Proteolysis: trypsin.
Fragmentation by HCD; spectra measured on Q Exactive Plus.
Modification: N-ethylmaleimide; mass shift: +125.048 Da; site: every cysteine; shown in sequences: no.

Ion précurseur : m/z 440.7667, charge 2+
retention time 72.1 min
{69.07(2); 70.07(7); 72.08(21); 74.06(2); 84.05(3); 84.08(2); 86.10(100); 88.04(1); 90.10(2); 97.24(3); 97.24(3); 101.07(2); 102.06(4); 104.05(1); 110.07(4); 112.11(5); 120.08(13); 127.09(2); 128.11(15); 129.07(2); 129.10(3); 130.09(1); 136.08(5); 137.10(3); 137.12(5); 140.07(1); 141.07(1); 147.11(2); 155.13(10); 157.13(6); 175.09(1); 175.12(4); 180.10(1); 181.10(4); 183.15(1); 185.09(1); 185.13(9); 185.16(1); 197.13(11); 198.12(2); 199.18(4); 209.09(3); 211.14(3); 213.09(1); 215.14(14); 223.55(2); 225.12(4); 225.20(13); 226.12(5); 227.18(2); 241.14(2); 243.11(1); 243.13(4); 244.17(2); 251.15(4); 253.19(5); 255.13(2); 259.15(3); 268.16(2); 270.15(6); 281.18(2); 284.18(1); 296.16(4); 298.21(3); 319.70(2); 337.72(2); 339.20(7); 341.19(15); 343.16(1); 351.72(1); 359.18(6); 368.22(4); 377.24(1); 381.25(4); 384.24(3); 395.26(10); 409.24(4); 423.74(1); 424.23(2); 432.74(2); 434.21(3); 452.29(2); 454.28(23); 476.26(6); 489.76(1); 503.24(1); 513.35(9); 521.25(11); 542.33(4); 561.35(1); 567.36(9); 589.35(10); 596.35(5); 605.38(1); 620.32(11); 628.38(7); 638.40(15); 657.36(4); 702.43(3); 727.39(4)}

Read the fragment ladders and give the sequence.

The precursor has m/z 440.7667 and charge 2+, which gives a neutral mass of 879.519 Da.

y ions, from the C-terminus, starting at water plus a proton (19.018):
y1 155.13: +136.11 = K(+8.01)
y2 270.15: +115.02 = D
y3 341.19: +71.04 = A
y4 454.28: +113.09 = L/I
y5 567.36: +113.08 = L/I
y6 638.40: +71.04 = A
From: last y ion; to: whole peptide (MH+); difference: 242.13 = perhaps E + L/I, or K + N (order unknown)

What the steps support is (242.13 Da)ALLADK[Label:13C(6)15N(2)]; they leave the rest open. Any L could be I.

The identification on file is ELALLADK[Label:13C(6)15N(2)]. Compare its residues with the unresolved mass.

The gap of 242.13 is EL, calculated 242.127.
Whole peptide: calculated 879.516 Da, measured 879.519.

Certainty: near certain
Peak identities:
mz,ion
155.13,y1
270.15,y2
341.19,y3
454.28,y4
567.36,y5
284.18,y5^2
638.40,y6
319.70,y6^2
243.13,b2
137.12,y1-H2O
225.12,b2-H2O
296.16,b3-H2O
409.24,b4-H2O
102.06,a1
215.14,a2
298.21,int(LAL)
84.05,imm E-H2O
86.10,imm L/I
88.04,imm D